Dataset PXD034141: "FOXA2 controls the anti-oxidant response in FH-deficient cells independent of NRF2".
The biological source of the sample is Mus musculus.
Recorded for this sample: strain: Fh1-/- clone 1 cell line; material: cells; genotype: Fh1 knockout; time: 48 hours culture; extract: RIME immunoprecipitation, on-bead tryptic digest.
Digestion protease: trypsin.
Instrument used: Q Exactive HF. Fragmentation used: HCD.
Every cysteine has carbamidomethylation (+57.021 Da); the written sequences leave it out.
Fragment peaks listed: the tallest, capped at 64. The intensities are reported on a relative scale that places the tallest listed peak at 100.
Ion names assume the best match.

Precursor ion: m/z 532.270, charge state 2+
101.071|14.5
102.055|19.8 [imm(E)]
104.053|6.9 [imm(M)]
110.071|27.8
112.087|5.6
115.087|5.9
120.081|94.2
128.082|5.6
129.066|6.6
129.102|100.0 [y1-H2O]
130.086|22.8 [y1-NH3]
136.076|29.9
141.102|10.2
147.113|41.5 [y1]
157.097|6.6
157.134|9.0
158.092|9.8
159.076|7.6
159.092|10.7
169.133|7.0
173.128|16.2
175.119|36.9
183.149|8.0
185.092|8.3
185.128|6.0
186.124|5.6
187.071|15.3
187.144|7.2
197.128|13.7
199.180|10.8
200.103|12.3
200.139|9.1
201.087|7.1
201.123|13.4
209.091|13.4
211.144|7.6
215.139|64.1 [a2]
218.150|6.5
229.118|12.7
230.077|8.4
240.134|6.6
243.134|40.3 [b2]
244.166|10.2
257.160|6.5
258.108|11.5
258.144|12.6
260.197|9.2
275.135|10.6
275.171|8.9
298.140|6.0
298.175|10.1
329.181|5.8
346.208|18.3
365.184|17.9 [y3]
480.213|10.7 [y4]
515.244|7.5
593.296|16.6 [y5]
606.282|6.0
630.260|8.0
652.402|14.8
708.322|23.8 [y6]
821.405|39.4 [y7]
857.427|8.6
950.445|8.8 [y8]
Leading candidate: LEIDLDSMK
Confidence: 99%
Alternative assignments: none found
Modifications: none
Formula: C45H78N10O17S
Bonds covered: 7 of 8
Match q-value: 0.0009
Protein match: Keratin, type I cytoskeletal 18 (Krt18, P05784)
Position in protein: 299-307
Observed mass: 1062.525 Da
Cleavage: one end was not made by the enzyme
Residues whose order the peaks leave open: S7-M8